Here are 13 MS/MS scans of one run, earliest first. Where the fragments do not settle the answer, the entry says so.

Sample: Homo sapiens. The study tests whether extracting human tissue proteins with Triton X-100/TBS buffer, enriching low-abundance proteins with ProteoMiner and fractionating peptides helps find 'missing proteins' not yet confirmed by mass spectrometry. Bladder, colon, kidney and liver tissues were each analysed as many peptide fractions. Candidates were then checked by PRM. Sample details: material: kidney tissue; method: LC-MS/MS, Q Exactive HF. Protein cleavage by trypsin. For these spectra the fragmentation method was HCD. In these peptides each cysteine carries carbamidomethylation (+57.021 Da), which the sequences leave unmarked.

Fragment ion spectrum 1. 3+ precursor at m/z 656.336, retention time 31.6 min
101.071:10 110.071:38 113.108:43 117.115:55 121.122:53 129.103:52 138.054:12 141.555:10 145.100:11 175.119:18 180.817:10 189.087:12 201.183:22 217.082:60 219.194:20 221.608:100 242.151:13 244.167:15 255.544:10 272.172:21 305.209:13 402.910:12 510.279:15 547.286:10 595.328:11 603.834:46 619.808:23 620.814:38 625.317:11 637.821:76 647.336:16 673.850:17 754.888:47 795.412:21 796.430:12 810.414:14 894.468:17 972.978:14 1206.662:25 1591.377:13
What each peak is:
175.12 y1
272.17 y2
510.28 y4
795.41 y7
1206.66 y11
603.83 y11^2
754.89 y15^2
217.08 b2
595.33 y11-17^2
810.41 y16-17^2
189.09 a2
101.07 imm. Q
110.07 imm. H
Candidates, best first:
- TDLQGSASPSKVEGVHTPR with an M+1 precursor (fair)
- TDLQ[+0.9840]GSASPSKVEGVHTPR (speculative)

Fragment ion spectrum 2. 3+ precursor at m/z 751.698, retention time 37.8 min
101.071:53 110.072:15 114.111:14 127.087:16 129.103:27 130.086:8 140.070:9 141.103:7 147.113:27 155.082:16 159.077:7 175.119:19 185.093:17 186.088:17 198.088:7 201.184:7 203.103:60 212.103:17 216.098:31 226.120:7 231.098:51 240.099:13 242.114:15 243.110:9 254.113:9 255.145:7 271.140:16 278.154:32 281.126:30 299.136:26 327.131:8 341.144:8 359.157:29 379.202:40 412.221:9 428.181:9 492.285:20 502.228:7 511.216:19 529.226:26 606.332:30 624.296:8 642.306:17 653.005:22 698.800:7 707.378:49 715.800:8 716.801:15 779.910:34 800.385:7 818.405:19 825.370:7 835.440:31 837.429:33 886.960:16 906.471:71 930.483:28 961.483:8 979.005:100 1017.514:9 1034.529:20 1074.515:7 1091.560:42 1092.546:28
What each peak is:
147.11 y1
278.15 y2
379.20 y3
492.29 y4
606.33 y5
707.38 y6
835.44 y7
906.47 y8
1034.53 y9
1091.56 y10
231.10 b2
359.16 b3
129.10 y1-18
130.09 y1-17
1017.51 y9-17
1074.52 y10-17
341.14 b3-18
428.18 b4-18
529.23 b5-18
642.31 b6-18
800.39 b8-18
203.10 a2
159.08 internal GT
186.09 internal QG
198.09 internal QS-18
216.10 internal QS
243.11 internal NQ
101.07 imm. Q
Candidates, best first:
- TEQSTIGTTNQGQAQTNLTMK with an M+1 precursor (fair)
- TEQSTIGTTN[+0.9840]QGQAQTNLTMK (speculative)

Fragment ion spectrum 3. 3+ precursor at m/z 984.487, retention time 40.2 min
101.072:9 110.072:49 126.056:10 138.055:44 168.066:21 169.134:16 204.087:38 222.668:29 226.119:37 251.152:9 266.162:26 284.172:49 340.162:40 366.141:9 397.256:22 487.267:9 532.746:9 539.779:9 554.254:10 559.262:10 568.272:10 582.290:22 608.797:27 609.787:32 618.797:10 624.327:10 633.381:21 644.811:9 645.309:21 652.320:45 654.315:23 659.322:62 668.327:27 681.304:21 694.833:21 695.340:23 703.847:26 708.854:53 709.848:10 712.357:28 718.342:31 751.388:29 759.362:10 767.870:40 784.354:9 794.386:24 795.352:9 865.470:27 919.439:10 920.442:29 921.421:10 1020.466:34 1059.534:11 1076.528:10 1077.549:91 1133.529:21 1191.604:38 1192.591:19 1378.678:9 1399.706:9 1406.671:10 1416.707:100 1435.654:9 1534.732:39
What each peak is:
284.17 y2
397.26 y3
633.38 y5
865.47 y7
1077.55 y9
1191.60 y10
1416.71 y12
708.85 y12^2
652.32 b6
751.39 b7
1076.53 b10
582.29 b11^2
668.33 b13^2
1406.67 b14
703.85 b14^2
1534.73 b15
767.87 b15^2
266.16 y2-18
1059.53 y9-18
608.80 b12-18^2
659.32 b13-18^2
694.83 b14-18^2
695.34 b14-17^2
759.36 b15-17^2
169.13 a2
624.33 a6
1378.68 a14
226.12 internal QP
251.15 internal IH
340.16 internal PQN
681.30 internal PDMTHV
101.07 imm. Q
110.07 imm. H
Candidates, best first:
- VPGNFHVSTHSATAQPQNPDMTHVIHK with an M+1 precursor (good)
Calculated monoisotopic mass: 2949.4304 Da
Bonds covered: 13 of 26

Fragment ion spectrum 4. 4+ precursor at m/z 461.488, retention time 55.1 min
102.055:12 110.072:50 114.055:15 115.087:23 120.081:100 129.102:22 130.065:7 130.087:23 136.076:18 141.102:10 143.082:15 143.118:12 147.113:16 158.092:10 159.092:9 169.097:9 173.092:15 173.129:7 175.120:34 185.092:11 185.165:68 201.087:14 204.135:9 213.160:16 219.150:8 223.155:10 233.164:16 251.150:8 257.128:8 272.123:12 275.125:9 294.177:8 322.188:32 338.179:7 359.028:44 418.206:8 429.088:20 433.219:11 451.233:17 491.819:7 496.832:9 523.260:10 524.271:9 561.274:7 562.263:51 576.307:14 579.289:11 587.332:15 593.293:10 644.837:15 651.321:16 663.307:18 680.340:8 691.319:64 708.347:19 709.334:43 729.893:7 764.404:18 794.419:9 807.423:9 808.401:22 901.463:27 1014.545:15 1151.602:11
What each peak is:
175.12 y1
523.26 y4
651.32 y5
764.40 y6
901.46 y7
451.23 y7^2
1014.55 y8
1151.60 y9
576.31 y9^2
644.84 y10^2
729.89 y12^2
794.42 y13^2
114.06 b1
185.09 b2
158.09 y1-17
272.12 internal AAE
102.06 imm. E
110.07 imm. H
120.08 imm. F
Candidates, best first:
- [+42.0106]-AAAEAVHHIHLQNFSR (firm)
Calculated monoisotopic mass: 1841.9285 Da
Bonds covered: 12 of 15

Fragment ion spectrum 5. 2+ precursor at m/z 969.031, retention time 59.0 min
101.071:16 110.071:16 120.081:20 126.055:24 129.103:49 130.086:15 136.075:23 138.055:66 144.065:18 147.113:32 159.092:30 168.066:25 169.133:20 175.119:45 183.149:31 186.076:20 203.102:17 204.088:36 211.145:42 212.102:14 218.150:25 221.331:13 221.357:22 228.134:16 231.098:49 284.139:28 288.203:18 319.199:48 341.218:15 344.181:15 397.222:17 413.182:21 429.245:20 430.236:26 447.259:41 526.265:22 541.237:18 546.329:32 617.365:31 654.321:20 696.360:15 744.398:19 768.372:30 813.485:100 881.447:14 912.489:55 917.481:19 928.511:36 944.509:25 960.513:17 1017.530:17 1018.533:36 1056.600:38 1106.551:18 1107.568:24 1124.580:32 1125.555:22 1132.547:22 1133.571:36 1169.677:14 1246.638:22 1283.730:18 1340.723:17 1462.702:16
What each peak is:
147.11 y1
218.15 y2
319.20 y3
447.26 y4
546.33 y5
617.37 y6
813.49 y8
928.51 y9
1056.60 y10
1169.68 y11
1283.73 y12
912.49 y16^2
211.15 b2
397.22 b3
526.27 b4
654.32 b5
768.37 b6
881.45 b7
1124.58 b9
696.36 b12^2
129.10 y1-18
130.09 y1-17
429.25 y4-18
430.24 y4-17
1106.55 b9-18
1107.57 b9-17
183.15 a2
960.51 parent-17^2
228.13 internal NL
284.14 internal PW
413.18 internal PWE
101.07 imm. Q
159.09 imm. W
Candidates, best first:
- LPWEQNLKDPVAVQTAK (firm)
Calculated monoisotopic mass: 1936.0418 Da
Bonds covered: 15 of 16

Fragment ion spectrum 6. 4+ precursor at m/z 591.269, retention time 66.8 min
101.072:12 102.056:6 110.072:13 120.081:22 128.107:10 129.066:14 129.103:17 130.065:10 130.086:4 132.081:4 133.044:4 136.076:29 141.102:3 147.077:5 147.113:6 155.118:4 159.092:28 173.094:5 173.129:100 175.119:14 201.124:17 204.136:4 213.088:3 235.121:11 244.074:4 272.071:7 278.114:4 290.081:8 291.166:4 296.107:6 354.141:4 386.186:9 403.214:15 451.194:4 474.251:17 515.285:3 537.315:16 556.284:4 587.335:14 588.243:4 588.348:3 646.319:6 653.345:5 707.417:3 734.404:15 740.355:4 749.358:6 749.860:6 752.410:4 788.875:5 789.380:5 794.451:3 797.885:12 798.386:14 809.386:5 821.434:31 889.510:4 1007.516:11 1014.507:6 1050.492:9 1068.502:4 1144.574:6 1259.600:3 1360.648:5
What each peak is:
175.12 y1
403.21 y3
474.25 y4
587.34 y5
734.40 y6
821.43 y7
1007.52 y8
1144.57 y9
1259.60 y10
1360.65 y11
749.36 y12^2
797.89 y13^2
201.12 b2
386.19 y3-17
740.36 y12-18^2
788.88 y13-18^2
173.13 a2
235.12 internal PH
272.07 internal EC-18
278.11 internal YN
290.08 internal EC
354.14 internal HTD
451.19 internal PHTD
102.06 imm. E
110.07 imm. H
120.08 imm. F
133.04 imm. C(cam)
136.08 imm. Y
159.09 imm. W
749.86 y12^2+i
789.38 y13-18^2+i
798.39 y13^2+i
Candidates, best first:
- TVECYNPHTDHWSFLAPMR with an M+1 precursor (good)
Calculated monoisotopic mass: 2360.0467 Da
Bonds covered: 13 of 18

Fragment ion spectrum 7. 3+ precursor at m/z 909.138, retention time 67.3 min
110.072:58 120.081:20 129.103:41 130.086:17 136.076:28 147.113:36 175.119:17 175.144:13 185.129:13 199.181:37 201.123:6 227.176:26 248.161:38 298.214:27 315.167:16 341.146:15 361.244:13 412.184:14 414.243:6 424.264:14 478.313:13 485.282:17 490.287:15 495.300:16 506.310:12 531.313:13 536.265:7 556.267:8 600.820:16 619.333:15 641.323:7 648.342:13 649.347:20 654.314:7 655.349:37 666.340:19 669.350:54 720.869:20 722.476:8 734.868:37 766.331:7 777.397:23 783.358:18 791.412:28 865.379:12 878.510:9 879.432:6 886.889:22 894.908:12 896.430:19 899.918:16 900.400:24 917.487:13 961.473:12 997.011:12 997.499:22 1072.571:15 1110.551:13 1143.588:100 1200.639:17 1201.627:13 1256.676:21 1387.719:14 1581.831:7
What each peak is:
147.11 y1
248.16 y2
361.24 y3
490.29 y4
619.33 y5
917.49 y8
1143.59 y10
1256.68 y11
1387.72 y12
227.18 b2
298.21 b3
506.31 b5
666.34 b6
1072.57 b10
1200.64 b11
600.82 b11^2
669.35 b12^2
734.87 b13^2
1581.83 b14
791.41 b14^2
961.47 b17^2
997.01 b18^2
129.10 y1-18
130.09 y1-17
199.18 a2
478.31 a5
185.13 internal LA
341.15 internal PEN
412.18 internal PENA
654.31 internal PENALE
110.07 imm. H
Candidates, best first:
- LLAAHCIVGHQHMIPENALEEITK with an M+1 precursor (good)
Calculated monoisotopic mass: 2723.3887 Da
Bonds covered: 17 of 23

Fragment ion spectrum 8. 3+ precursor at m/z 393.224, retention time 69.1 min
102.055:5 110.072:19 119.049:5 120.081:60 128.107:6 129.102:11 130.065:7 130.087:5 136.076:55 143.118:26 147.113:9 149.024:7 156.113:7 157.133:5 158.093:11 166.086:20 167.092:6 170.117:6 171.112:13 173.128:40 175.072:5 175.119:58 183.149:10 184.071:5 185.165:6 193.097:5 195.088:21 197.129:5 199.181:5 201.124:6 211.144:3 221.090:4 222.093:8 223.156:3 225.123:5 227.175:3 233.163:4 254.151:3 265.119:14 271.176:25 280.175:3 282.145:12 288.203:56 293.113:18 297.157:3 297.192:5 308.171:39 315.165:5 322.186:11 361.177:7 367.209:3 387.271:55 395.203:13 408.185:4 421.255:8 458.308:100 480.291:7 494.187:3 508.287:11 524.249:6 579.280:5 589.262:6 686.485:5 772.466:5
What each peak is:
175.12 y1
288.20 y2
387.27 y3
458.31 y4
772.47 y8
293.11 b2
158.09 y1-17
271.18 y2-17
589.26 b6-18
265.12 a2
143.12 internal LG-28
171.11 internal LG
315.17 internal LGSG
102.06 imm. E
136.08 imm. Y
Candidates, best first:
- YELGSGLAVLR (firm)
Calculated monoisotopic mass: 1176.6503 Da
Bonds covered: 6 of 10

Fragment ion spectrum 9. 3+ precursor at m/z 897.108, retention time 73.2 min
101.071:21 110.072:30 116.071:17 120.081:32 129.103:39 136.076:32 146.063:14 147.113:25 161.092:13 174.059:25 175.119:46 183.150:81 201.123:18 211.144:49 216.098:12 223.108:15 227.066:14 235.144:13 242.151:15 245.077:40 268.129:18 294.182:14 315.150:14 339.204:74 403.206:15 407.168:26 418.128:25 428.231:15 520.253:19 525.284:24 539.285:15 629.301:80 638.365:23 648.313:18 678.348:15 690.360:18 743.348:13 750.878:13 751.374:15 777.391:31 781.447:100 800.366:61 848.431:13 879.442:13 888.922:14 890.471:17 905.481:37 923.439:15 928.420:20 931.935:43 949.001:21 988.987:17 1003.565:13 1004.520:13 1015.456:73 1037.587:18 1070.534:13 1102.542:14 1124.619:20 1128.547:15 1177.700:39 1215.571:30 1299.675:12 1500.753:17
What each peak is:
175.12 y1
403.21 y3
629.30 y5
315.15 y5^2
743.35 y6
800.37 y7
928.42 y8
1015.46 y9
1128.55 y10
1215.57 y11
931.94 y17^2
923.44 y17-17^2
268.13 b3-18
905.48 b8-18
1070.53 b20-17^2
161.09 a2
339.20 internal PIQ
407.17 internal PGHD
428.23 internal IQW
520.25 internal PGHDL
525.28 internal PIQW
638.37 internal PIQWL
648.31 internal PGHDLQ
101.07 imm. Q
110.07 imm. H
Candidates, best first:
- STPIQWLPGHDLQSLSQGNPENNR with an M+1 precursor (good)
- STPIQ[+0.9840]WLPGHDLQSLSQGNPENNR (speculative)
Calculated monoisotopic mass: 2687.3052 Da
Bonds covered: 10 of 23

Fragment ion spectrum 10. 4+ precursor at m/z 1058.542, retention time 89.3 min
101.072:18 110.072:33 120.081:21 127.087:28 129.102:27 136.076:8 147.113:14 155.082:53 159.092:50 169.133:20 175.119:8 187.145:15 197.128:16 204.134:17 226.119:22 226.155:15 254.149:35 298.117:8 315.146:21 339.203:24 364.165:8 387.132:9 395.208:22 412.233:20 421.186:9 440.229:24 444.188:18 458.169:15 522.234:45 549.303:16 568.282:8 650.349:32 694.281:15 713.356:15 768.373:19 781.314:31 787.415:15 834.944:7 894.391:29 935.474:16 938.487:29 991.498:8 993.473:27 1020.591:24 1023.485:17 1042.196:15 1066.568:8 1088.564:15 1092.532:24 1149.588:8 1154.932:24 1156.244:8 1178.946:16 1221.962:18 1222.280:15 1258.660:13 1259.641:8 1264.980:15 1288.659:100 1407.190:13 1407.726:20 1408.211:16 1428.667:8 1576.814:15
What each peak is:
147.11 y1
204.13 y2
364.17 y3
421.19 y4
522.23 y5
694.28 y7
781.31 y8
894.39 y9
1092.53 y11
1288.66 y13
713.36 y14^2
938.49 y26^3
1042.20 y29^3
1154.93 y32^3
155.08 b2
254.15 b3
440.23 b4
568.28 b5
768.37 b7
993.47 b9
129.10 y1-18
127.09 a2
226.16 a3
412.23 a4
169.13 internal PV-28
197.13 internal PV
226.12 internal PQ
315.15 internal WQ
339.20 internal PQL
444.19 internal WQE
650.35 internal PQLPVD
101.07 imm. Q
110.07 imm. H
159.09 imm. W
Candidates, best first:
- GPVWQEAPQLPVDPHRDTILNAIEQHPVVVISGDTGCGK with an M+1 precursor (tentative)
- GPVWQEAPQLPVDPHRDTILN[+0.9840]AIEQHPVVVISGDTGCGK (speculative)
- GPVWQEAPQLPVDPHRDTILNAIEQ[+0.9840]HPVVVISGDTGCGK (speculative)

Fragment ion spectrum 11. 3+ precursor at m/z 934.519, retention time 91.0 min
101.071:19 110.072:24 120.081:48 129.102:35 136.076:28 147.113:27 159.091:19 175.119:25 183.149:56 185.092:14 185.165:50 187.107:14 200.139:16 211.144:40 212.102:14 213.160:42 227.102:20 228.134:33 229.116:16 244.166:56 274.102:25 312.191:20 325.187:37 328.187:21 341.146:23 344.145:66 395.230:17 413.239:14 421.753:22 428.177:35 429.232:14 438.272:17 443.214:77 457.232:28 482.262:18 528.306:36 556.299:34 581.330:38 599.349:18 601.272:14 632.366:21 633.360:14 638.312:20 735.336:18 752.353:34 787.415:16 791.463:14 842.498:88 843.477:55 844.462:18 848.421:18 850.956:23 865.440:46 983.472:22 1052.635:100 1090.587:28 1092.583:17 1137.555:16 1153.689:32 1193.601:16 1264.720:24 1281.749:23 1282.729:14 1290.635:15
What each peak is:
147.11 y1
244.17 y2
632.37 y6
842.50 y8
421.75 y8^2
1052.64 y10
1153.69 y11
1281.75 y12
213.16 b2
328.19 b3
443.21 b4
556.30 b5
983.47 b9
1193.60 b11
129.10 y1-18
413.24 y4-17
1264.72 y12-17
185.17 a2
528.31 a5
312.19 internal TPI
325.19 internal PIN
341.15 internal PEN
344.15 internal LDD
428.18 internal PENS
438.27 internal PINI
457.23 internal LDDL
638.31 internal PENSPI
101.07 imm. Q
Candidates, best first:
- VLDDLPENSPINIVQTPIPITTSVPK with an M+1 precursor (good)
Calculated monoisotopic mass: 2799.5270 Da
Bonds covered: 13 of 25

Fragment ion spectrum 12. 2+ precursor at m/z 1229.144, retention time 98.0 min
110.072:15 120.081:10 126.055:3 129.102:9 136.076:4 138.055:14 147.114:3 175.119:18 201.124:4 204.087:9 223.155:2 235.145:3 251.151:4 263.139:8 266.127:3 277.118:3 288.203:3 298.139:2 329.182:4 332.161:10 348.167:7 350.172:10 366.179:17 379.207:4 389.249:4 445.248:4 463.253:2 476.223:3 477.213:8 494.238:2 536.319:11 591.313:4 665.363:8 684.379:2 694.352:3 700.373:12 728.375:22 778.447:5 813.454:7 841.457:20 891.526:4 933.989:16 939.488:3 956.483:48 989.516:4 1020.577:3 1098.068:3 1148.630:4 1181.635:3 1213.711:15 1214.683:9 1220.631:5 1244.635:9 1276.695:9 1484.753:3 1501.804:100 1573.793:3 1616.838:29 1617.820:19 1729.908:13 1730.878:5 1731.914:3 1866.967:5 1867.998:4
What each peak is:
175.12 y1
288.20 y2
389.25 y3
536.32 y4
665.36 y5
778.45 y6
891.53 y7
1020.58 y8
1148.63 y9
1276.70 y11
1501.80 y13
1616.84 y14
1729.91 y15
1866.97 y16
933.99 y16^2
1098.07 y19^2
263.14 b2
350.17 b3
463.25 b4
591.31 b5
728.38 b6
841.46 b7
956.48 b8
989.52 y17-17^2
332.16 b3-18
445.25 b4-18
235.15 a2
700.37 a6
1220.63 parent-17^2
201.12 internal SL
223.16 internal HL-28
251.15 internal HL
266.13 internal QH
277.12 internal EF
329.18 internal SLQ
366.18 internal HLD
379.21 internal LQH
494.24 internal QHLD
110.07 imm. H
120.08 imm. F
136.08 imm. Y
Candidates, best first:
- VYSLQHLDPQGAQELLEFTIR (firm)
Calculated monoisotopic mass: 2456.2700 Da
Bonds covered: 17 of 20

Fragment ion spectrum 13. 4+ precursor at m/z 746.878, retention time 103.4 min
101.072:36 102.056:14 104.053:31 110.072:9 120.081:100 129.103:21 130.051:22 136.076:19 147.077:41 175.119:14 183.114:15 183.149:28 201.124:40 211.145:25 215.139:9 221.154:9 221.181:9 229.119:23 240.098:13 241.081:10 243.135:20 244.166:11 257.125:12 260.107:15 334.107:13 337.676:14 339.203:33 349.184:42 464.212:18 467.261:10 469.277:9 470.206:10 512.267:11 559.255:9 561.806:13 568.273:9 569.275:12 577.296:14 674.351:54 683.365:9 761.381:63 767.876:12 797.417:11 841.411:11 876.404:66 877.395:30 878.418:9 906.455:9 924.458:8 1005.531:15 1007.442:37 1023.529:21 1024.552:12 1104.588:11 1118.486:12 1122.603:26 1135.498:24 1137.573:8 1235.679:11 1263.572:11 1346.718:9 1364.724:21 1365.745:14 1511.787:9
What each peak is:
175.12 y1
349.18 y3
464.21 y4
577.30 y5
674.35 y6
337.68 y6^2
761.38 y7
876.40 y8
1007.44 y9
1135.50 y10
1263.57 y11
229.12 b2
924.46 b8
1023.53 b9
512.27 b9^2
1122.60 b10
561.81 b10^2
1235.68 b11
1364.72 b12
1511.79 b13
1118.49 y10-17
559.26 y10-18^2
470.21 b4-18
569.28 b5-18
906.46 b8-18
1005.53 b9-18
1104.59 b10-18
1346.72 b12-18
102.06 a1
201.12 a2
183.15 internal PL-28
211.15 internal PL
215.14 internal LE-28
243.14 internal LE
257.13 internal QQ
260.11 internal MQ
334.11 internal MDS
339.20 internal PLQ
467.26 internal PLQQ
101.07 imm. Q
104.05 imm. M
110.07 imm. H
120.08 imm. F
Candidates, best first:
- EVMQVLSHVVLEFPLQQMDSPLDSSR (firm)
Calculated monoisotopic mass: 2983.4783 Da
Bonds covered: 17 of 25